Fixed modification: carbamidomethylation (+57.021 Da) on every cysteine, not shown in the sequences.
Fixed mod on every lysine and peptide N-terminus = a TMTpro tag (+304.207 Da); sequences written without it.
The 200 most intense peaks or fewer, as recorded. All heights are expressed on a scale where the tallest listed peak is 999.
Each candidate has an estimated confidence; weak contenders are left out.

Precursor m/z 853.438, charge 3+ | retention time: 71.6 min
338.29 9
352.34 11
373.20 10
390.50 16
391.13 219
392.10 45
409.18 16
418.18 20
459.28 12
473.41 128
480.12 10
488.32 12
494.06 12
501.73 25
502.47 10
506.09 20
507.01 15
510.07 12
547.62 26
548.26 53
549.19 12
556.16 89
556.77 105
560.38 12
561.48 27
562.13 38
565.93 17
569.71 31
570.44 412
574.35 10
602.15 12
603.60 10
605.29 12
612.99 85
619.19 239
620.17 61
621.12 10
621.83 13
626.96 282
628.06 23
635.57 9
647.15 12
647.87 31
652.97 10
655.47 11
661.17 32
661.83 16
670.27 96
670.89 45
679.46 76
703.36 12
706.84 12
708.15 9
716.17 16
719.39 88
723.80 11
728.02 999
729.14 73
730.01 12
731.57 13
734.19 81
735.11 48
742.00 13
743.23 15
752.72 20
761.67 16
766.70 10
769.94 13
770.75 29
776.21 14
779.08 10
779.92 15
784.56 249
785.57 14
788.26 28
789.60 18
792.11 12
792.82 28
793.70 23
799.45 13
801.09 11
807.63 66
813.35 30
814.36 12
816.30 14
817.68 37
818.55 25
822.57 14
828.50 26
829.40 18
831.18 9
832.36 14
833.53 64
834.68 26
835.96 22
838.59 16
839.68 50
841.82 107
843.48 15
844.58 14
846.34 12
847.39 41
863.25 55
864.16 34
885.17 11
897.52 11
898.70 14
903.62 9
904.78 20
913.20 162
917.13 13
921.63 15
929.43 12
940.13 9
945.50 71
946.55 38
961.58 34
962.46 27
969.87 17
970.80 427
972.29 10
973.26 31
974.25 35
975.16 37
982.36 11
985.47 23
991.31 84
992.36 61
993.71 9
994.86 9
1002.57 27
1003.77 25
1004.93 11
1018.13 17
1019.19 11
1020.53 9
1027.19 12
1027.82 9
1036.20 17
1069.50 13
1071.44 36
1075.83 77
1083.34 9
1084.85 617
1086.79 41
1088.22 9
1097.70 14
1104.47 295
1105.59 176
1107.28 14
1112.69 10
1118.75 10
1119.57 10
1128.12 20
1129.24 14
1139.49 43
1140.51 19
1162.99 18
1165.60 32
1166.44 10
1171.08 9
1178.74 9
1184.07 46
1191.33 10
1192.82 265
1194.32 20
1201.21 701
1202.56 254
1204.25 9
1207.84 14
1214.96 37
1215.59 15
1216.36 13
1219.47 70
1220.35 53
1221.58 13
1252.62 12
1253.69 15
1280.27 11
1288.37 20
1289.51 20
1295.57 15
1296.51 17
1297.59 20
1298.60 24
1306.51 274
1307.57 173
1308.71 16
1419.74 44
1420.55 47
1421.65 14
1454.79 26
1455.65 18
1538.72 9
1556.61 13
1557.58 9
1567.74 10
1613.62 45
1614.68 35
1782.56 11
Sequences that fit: {"IRELEGHISDLQEDLDSER": "almost certain, 99%"}
Modifications: only the fixed ones
Molecular formula: C101[13C]7H177N29[15N]2O40
Calculated monoisotopic mass: 2557.2945 Da
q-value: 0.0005
Measured neutral mass: 2557.292 Da
Order not fixed by the main ion series: R2-E5
Fragment matches: 391.13 = y3, 506.09 = y4, 619.19 = y5, 734.19 = y6, 863.25 = y7, 991.31 = y8, 1104.47 = y9, 1219.47 = y10, 1306.51 = y11, 1613.62 = y14, 418.18 = b1, 945.50 = b5, 473.41 = b5(2+), 1002.57 = b6, 501.73 = b6(2+), 1139.49 = b7, 570.44 = b7(2+), 626.96 = b8(2+), 670.27 = b9(2+), 1454.79 = b10, 728.02 = b10(2+), 784.56 = b11(2+), 913.20 = b13(2+), 970.80 = b14(2+), 1084.85 = b16(2+), 1128.12 = b17(2+), 1192.82 = b18(2+), 985.47 = b6-NH3, 719.39 = b10-NH3(2+) or b10-H2O(2+), 392.10 = y3+i, 620.17 = y5+i, 735.11 = y6+i, 864.16 = y7+i, 946.55 = b5+i, 992.36 = y8+i, 1105.59 = y9+i, 1140.51 = b7+i, 1220.35 = y10+i, 1307.57 = y11+i, 1455.65 = b10+i, 1614.68 = y14+i

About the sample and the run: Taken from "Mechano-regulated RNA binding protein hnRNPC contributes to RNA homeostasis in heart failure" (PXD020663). Derived from Homo sapiens. Protein cleavage by trypsin. The instrument in this experiment was Orbitrap Fusion Lumos; ions were fragmented by CID. Low-resolution MS/MS; allow 0.5 m/z on fragment masses.